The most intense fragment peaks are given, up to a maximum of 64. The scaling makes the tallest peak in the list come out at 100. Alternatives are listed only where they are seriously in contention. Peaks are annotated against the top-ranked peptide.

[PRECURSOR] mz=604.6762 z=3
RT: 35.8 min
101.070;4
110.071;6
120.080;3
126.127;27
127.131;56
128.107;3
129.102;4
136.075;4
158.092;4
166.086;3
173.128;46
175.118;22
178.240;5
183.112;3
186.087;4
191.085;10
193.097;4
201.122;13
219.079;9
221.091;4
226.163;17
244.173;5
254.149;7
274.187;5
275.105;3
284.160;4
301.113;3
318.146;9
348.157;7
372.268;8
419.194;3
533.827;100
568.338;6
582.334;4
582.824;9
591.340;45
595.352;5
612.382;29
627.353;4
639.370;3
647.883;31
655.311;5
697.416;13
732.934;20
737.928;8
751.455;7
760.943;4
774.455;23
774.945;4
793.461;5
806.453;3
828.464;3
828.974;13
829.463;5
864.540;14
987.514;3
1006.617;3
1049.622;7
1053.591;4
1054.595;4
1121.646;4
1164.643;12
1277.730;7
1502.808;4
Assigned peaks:
y9²⁺: 533.827
a2: 173.128
y10²⁺: 591.340
y11²⁺: 647.883
y5: 612.382
y14-CH4SO²⁺: 774.455
y1: 175.118
y13²⁺: 732.934
y7-NH3: 864.540
b2: 201.122
y12²⁺: 697.416
y10-NH3: 1164.643
M(ox)A-CO internal: 191.085
VM(ox)A internal: 318.146
y10-NH3²⁺: 582.824
M(ox)A internal: 219.079
y11-NH3: 1277.730
y6-NH3: 751.455
y9-NH3: 1049.622
b3: 348.157
y5-NH3: 595.352
y2: 274.187
immonium Q: 101.070
b3-CH4SO: 284.160
GQ internal: 186.087
y1-NH3: 158.092
y11-NH3²⁺: 639.370
N(deam)GQ internal: 301.113
b2-H2O: 183.112
b4: 419.194
y14²⁺: 806.453
Rank 1: TVM(ox)AVLN(deam)GQLRPIQVR
Certainty: 0.99
Molecular formula: C78H138N24O23S
Monoisotopic mass: 1811.0087 Da
Explained intensity: 66%
Protein's organism: Actinosynnema pretiosum
Order not fixed by the main ion series: T1-V2, G8-R11, P12-Q14

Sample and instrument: Sample origin: Actinosynnema pretiosum. The sample: strain: ATCC 31280; material: mycelium cell lysate; genotype: wild type; extract: photoaffinity probe pull-down, streptavidin enrichment; tmt mix: dead-YNE control probe (126) and QG-YNE AP-3 probe (127). Enzyme: trypsin. Spectra were recorded on Orbitrap Fusion Lumos using HCD fragmentation.